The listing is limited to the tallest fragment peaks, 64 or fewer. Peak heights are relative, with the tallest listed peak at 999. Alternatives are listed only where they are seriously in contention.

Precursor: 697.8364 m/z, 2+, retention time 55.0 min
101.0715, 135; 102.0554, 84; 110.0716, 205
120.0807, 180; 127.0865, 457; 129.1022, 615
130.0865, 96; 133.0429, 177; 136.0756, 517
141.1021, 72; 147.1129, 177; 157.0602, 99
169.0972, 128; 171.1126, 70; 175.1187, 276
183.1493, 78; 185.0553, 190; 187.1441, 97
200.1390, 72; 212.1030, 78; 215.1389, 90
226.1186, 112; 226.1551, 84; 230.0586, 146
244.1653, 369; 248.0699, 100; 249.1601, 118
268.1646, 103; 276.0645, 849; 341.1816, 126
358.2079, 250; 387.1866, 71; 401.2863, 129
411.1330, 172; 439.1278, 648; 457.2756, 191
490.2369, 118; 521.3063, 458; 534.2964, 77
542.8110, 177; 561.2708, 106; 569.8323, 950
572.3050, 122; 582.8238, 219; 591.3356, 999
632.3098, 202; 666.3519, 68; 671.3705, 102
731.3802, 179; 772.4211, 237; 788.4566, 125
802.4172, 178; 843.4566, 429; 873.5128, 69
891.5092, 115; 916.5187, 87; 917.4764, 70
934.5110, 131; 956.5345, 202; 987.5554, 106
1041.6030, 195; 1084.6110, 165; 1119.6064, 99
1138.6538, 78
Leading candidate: C(cam)DYLATVDVNPK
Confidence: 0.99
Molecular formula: C60H95N15O21S; Precursor mass error: +2.5 ppm; Bond coverage: 10 of 11; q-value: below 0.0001; Measured neutral mass: 1393.658 Da; Order taken from the database: C1-D2
Peak identities: y1-H2O (129.1022) | y1-NH3 (130.0865) | a1 (133.0429) | immonium Y (136.0756) | y1 (147.1129) | y2-H2O (226.1551) | y2 (244.1653) | a2 (248.0699) | b2 (276.0645) | y3-NH3 (341.1816) | y3 (358.2079) | internal ATVD (387.1866) | a3 (411.1330) | b3 (439.1278) | y4 (457.2756) | y5 (572.3050) | y6 (671.3705) | y7 (772.4211) | y8 (843.4566) | y9 (956.5345) | y10 (1119.6064)

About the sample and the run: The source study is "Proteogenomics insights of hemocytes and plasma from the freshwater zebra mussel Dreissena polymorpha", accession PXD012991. The sample was taken from Dreissena polymorpha. The protease used was trypsin. Instrument used: Q Exactive.